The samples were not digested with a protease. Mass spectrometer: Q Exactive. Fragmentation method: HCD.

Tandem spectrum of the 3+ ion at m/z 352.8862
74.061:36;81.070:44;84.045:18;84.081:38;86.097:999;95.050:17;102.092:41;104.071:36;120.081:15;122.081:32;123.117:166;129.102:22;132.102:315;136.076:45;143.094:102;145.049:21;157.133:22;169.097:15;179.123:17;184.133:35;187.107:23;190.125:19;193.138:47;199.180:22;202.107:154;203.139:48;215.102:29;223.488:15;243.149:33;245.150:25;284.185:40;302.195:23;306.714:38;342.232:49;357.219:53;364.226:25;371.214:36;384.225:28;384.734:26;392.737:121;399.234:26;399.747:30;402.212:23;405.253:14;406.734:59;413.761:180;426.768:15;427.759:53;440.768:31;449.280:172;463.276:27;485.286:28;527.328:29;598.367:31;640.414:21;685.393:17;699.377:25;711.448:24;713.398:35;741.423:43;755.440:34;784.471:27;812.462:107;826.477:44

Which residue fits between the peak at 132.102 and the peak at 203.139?
The two peaks differ by 71.037; this matches alanine (A), residue mass 71.037.

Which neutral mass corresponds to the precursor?
With 1.00728 as the proton mass, (m/z − 1.00728) × 3 = 1055.637 Da.

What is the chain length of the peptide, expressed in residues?
Number of residues: 9.

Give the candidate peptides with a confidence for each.
VDKRELIAL
Confidence in the match: high

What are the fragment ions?
84.045 = imm. E-18, 84.081 = imm. K-17, 86.097 = imm. L/I, 132.102 = y1, 187.107 = a2, 203.139 = y2, 215.102 = b2, 371.214 = b6^2, 399.234 = int(REL), 427.759 = b7^2, 463.276 = b8^2, 527.328 = int(KREL), 741.423 = b6